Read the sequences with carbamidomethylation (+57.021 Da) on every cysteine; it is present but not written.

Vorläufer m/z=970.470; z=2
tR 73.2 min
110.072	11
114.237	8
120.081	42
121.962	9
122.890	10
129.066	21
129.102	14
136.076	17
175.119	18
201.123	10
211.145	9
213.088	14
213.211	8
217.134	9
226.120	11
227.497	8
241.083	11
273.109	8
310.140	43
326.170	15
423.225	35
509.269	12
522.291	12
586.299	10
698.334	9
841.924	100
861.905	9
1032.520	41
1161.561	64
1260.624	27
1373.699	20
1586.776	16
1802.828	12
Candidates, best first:
  QQ[+0.9840]PPDLVEFAVEYFTR (prob. 0.80)
  Q[+0.9840]QPPDLVEFAVEYFTR (prob. 0.05)
Localization is not certain.
Source protein: cAMP-dependent protein kinase type II-alpha regulatory subunit (PRKAR2A, P13861)
Precursor neutral mass: 1938.925 Da
Peaks accounted for (best match):
110.072	11 ?
114.237	8 ?
120.081	42 Imm-F
121.962	9 ?
122.890	10 ?
129.066	21 ?
129.102	14 ?
136.076	17 Imm-Y
175.119	18 y1
201.123	10 ?
211.145	9 ?
213.088	14 internal PD
213.211	8 ?
217.134	9 ?
226.120	11 ?
227.497	8 ?
241.083	11 b2-NH3
273.109	8 ?
310.140	43 internal PPD
326.170	15 internal PDL
423.225	35 internal PPDL
509.269	12 ?
522.291	12 internal PPDLV
586.299	10 y4
698.334	9 ?
841.924	100 y14^2
861.905	9 ?
1032.520	41 y8
1161.561	64 y9
1260.624	27 y10
1373.699	20 y11
1586.776	16 ?
1802.828	12 ?

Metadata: Biological source: Homo sapiens. Sample conditions: material: ejaculated spermatozoa. Protease: trypsin. Fragmented using HCD.